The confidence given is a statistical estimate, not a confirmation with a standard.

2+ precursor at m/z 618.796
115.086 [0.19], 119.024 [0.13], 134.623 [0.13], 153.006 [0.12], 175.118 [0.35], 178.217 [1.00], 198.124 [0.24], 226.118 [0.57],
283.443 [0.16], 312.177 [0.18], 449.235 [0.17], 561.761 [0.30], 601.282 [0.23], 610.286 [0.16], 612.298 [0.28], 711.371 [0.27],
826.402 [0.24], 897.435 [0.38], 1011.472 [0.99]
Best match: PQNADVYHHR
How sure: 99%
Close rivals: none close
Calculated mass: 1235.5796 Da; Share of listed intensity explained: 64%; Cleavages seen: 7 of 9; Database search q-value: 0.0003; Source protein: Mitochondrial import receptor subunit TOM70 (TOMM70, O94826); Protein's organism: Homo sapiens; Precursor neutral mass: 1235.577 Da; Termini: one end was not made by the enzyme; Residues the ladder does not order: P1-Q2, A4-D5
Labelled peaks:
115.086 [0.19] <unknown>, 119.024 [0.13] <unknown>, 134.623 [0.13] <unknown>, 153.006 [0.12] <unknown>, 175.118 [0.35] <y1>, 178.217 [1.00] <unknown>, 198.124 [0.24] <a2>, 226.118 [0.57] <b2>,
283.443 [0.16] <unknown>, 312.177 [0.18] <y2>, 449.235 [0.17] <y3>, 561.761 [0.30] <y9-NH3++>, 601.282 [0.23] <unknown>, 610.286 [0.16] <precursor-NH3++>, 612.298 [0.28] <y4>, 711.371 [0.27] <y5>,
826.402 [0.24] <unknown>, 897.435 [0.38] <y7>, 1011.472 [0.99] <y8>

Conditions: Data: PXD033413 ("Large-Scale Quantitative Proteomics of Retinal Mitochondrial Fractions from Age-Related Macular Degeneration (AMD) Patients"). organism=Homo sapiens. Recorded for this sample: material: retinal pigment epithelium, organelle-enriched fraction; clinical group: early AMD (Minnesota Grading System stage 2). Cleavage enzyme: trypsin. Note that the instrument was Orbitrap Fusion Lumos.